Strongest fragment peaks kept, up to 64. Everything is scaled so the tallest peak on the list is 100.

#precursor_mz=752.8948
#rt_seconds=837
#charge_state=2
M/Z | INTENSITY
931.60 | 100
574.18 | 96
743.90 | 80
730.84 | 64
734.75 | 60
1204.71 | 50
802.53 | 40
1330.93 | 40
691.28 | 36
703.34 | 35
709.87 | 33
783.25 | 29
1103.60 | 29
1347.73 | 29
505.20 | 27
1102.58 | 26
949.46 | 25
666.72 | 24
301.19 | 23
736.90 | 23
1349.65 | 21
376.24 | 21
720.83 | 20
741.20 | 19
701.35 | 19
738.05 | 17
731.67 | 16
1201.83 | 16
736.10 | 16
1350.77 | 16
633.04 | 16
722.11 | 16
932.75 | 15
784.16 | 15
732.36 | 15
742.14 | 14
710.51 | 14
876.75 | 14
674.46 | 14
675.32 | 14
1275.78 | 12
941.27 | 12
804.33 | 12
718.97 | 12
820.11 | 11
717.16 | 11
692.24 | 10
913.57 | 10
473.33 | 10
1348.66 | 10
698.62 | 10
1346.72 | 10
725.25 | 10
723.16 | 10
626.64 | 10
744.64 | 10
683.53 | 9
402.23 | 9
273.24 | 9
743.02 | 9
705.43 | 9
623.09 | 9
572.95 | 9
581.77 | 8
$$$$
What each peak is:
701.35: y6
802.53: y7
931.60: y8
1103.60: y10
1204.71: y11
301.19: b1
402.23: b2
574.18: b4
703.34: b5
804.33: b6
1102.58: b9
1201.83: b10
1330.93: b11
913.57: y8-18
273.24: a1
743.90: prec-18(2+)
932.75: y8 iso1
Plausible peptides: {"[TMT6plex]-ATGDETGAK[Acetyl]VER": 0.99}
Error: +1.2 ppm; Matched intensity: 42%; Bonds covered: 8 of 11; Protein: Small ribosomal subunit protein eS1 (RPS3A, P61247); Protein positions: 241-252; Neutral mass: 1503.775 Da; Stretches of unproven order: G3-D4, G7-K9

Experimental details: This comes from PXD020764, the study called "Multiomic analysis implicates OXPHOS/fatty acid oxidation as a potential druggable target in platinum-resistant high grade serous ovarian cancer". Sampled organism(s): Homo sapiens. Experimental condition: material: cells; health: high grade serous ovarian cancer; extract: acetyl-lysine peptide enrichment (acetylome); multiplexed conditions: cell line pairs (platinum-sensitive and resistant), carboplatin 8 h, 24 h or vehicle, plus bridge channel. Proteins were cut into peptides with trypsin. Tandem mass spectra were obtained on Orbitrap Fusion by means of CID fragmentation. Fragment tolerance: 0.5 m/z.